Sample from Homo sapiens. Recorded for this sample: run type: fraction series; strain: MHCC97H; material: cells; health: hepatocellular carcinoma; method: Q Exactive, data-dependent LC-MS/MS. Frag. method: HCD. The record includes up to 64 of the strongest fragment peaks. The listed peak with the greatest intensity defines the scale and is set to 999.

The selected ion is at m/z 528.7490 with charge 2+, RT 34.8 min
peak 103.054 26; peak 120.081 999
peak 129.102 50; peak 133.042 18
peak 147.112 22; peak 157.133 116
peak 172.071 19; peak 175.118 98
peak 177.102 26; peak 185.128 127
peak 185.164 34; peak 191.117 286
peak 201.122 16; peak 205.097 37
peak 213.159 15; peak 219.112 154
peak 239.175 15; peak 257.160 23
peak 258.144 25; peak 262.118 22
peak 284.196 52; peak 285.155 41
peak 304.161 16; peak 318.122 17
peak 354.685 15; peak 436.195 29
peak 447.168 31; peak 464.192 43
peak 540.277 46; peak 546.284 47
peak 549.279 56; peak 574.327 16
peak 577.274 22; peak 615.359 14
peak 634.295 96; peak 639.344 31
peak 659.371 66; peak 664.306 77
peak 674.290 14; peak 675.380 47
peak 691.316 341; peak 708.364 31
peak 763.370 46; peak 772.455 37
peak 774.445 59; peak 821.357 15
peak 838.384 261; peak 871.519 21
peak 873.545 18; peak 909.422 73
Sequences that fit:
- FAFGGLC[Carbamidomethyl]ER: 99%
Share of listed intensity explained: 67%; Taxon: Homo sapiens; Neutral mass: 1055.483 Da; Order taken from the database: none
Ion assignments:
| m/z | ion |
|---|---|
| 120.081 | F immonium |
| 133.042 | C(cam) immonium |
| 175.118 | y1 |
| 177.102 | int(FG-CO) |
| 191.117 | a2 |
| 205.097 | int(FG) |
| 219.112 | b2 |
| 262.118 | int(FGG) |
| 304.161 | y2 |
| 447.168 | y3-NH3 |
| 464.192 | y3 |
| 577.274 | y4 |
| 634.295 | y5 |
| 674.290 | y6-NH3 |
| 691.316 | y6 |
| 821.357 | y7-NH3 |
| 838.384 | y7 |
| 909.422 | y8 |